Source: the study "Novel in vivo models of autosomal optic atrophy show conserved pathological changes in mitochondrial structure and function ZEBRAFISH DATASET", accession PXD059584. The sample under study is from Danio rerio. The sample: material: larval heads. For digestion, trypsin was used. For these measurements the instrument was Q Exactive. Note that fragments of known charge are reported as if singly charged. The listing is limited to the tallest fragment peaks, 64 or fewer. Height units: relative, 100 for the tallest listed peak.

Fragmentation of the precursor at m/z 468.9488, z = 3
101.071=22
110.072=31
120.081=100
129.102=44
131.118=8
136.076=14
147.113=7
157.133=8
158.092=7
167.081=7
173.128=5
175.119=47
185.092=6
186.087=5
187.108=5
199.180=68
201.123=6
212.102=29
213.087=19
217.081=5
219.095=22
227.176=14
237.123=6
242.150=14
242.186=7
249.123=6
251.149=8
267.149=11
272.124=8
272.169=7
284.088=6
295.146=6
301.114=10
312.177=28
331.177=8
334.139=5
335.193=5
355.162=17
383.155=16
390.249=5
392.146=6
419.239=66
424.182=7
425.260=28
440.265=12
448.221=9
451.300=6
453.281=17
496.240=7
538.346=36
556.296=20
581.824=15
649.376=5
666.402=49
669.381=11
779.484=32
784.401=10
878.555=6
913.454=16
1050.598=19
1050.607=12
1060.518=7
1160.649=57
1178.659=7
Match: LLQGDVLQLLHR, probability 99%
Modifications: none
Chemical formula: C63H109N19O17
Monoisotopic mass: 1403.8249 Da
Mass error: -0.2 ppm
Explained intensity: 42%
Bond coverage: 9 of 11
Protein: Condensin complex subunit 3 isoform X1 (ncapg, A0AC58IZN7)
Measured neutral mass: 1403.825 Da
Order not fixed by the main ion series: G4-D5
Assignments:
* 199.180 = a2
* 1160.649 = y10-H2O
* 666.402 = y5
* 175.119 = y1
* 538.346 = y4
* 779.484 = y6
* 110.072 = H immonium
* 312.177 = y2
* 425.260 = y3
* 101.071 = Q immonium
* 227.176 = b2
* 1050.607 = y9
* 301.114 = int. QGD
* 272.124 = int. GDV
* 1178.659 = y10
* 158.092 = y1-NH3
* 878.555 = y7
* 649.376 = y5-NH3
* 390.249 = y6^2